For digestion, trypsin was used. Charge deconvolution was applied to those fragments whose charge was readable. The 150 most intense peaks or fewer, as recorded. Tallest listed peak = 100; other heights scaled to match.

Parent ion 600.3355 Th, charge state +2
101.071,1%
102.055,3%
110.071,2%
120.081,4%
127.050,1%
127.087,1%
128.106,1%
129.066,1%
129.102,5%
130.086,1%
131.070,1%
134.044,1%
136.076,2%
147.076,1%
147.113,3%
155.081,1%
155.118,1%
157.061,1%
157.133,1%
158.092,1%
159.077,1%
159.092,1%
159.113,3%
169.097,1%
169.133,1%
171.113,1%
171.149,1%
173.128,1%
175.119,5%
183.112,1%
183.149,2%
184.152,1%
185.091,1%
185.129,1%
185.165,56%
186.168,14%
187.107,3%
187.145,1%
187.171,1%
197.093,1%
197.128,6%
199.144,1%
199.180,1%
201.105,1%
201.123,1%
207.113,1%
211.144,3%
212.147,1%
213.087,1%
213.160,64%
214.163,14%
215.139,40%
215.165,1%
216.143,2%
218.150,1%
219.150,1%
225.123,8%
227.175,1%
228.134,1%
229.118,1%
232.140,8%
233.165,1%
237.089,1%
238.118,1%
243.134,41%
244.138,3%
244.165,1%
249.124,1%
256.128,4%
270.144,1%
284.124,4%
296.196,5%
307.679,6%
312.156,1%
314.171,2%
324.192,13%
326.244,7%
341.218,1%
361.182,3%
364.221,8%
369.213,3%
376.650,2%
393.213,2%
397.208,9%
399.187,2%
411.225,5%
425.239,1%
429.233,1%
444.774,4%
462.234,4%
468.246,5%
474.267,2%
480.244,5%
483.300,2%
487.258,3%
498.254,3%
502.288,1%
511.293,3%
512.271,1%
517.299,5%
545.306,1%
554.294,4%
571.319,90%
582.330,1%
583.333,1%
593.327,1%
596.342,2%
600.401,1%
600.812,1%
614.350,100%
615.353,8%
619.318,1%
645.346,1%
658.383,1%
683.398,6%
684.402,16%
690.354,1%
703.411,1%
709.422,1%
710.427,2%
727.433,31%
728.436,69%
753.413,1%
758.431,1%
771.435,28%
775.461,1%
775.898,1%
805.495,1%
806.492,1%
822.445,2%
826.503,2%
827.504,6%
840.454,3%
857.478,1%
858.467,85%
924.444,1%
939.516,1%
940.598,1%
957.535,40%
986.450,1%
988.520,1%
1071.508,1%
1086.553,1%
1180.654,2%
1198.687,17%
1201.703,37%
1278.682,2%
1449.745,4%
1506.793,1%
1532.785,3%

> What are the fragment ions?
m/z 175.119: y1
m/z 232.140: y2
m/z 361.182: y3
m/z 474.267: y4
m/z 571.319: y5
m/z 684.402: y6
m/z 771.435: y7
m/z 858.467: y8
m/z 957.535: y9
m/z 243.134: b2
m/z 429.233: b4
m/z 158.092: y1-17
m/z 554.294: y5-17
m/z 840.454: y8-18
m/z 225.123: b2-18
m/z 324.192: b3-18
m/z 411.225: b4-18
m/z 498.254: b5-18
m/z 102.055: a1
m/z 215.139: a2
m/z 159.113: int. VS-28
m/z 169.097: int. VS-18
m/z 173.128: int. SL-28
m/z 183.112: int. SL-18
m/z 183.149: int. LP-28
m/z 185.165: int. LV-28
m/z 187.107: int. VS
m/z 201.123: int. SL
m/z 211.144: int. LP
m/z 213.160: int. LV
m/z 397.208: int. PIEG
m/z 186.168: int. LV-28 M+1
m/z 187.171: int. LV-28 M+2
m/z 212.147: int. LP M+1
m/z 214.163: int. LV M+1
m/z 215.165: int. LV M+2
m/z 216.143: a2 M+1
m/z 244.138: b2 M+1

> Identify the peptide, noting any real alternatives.
ELVSSLPIEGR [99%]